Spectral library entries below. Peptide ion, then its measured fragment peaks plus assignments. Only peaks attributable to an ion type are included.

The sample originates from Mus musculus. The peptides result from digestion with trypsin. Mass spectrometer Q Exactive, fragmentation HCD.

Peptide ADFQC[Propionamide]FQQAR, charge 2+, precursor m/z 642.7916
101.07/15 (Q immonium)
120.08/100 (F immonium)
159.08/6 (a2)
175.12/26 (y1)
187.07/8 (b2)
246.16/17 (y2)
276.13/21 (internal FQ)
334.14/6 (b3)
374.21/15 (y3)
485.25/5 (y4-NH3)
502.27/20 (y4)
649.34/39 (y5)
806.36/5 (y6-NH3)
823.39/69 (y6)
934.42/13 (y7-NH3)
951.44/19 (y7)
1098.51/5 (y8)
Certainty: 90%

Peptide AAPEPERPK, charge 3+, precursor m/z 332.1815
70.07/100 (P immonium)
74.06/2 (y1++)
84.04/3 (E-H2O immonium)
84.08/12 (K-NH3 immonium)
102.06/4 (E immonium)
112.09/9 (R-NH3 immonium)
115.09/61 (a2)
129.10/6 (y1-H2O)
130.09/2 (y1-NH3)
143.08/25 (b2)
147.11/3 (y1)
199.11/51 (internal PE-CO)
226.16/2 (y2-H2O)
227.10/25 (internal PE)
244.17/4 (y2)
254.16/3 (internal RP)
284.82/4 (y7+++)
313.68/13 (y5++)
369.20/7 (y6-H2O++)
383.20/9 (internal PER)
400.27/4 (y3)
529.31/7 (y4)
609.34/3 (y5-NH3)
626.36/56 (y5)
755.40/6 (y6)
Certainty: 99%

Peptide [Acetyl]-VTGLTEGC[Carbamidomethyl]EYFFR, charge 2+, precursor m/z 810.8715
114.09/47 (a1)
120.08/40 (F immonium)
136.08/34 (Y immonium)
158.09/8 (y1-NH3)
175.12/32 (y1)
215.14/36 (a2)
225.12/41 (b2-H2O)
231.10/8 (internal TE)
243.13/19 (b2)
282.14/72 (b3-H2O)
300.15/40 (b3)
322.19/15 (y2)
385.24/10 (a4)
413.24/9 (b4)
469.25/10 (y3)
496.28/7 (b5-H2O)
514.29/6 (b5)
632.32/15 (y4)
761.36/14 (y5)
921.39/9 (y6)
978.41/71 (y7)
1107.45/40 (y8)
1208.50/100 (y9)
1321.59/9 (y10)
1361.59/7 (y11-NH3)
1378.61/60 (y11)
1479.65/12 (y12)
Certainty: 85%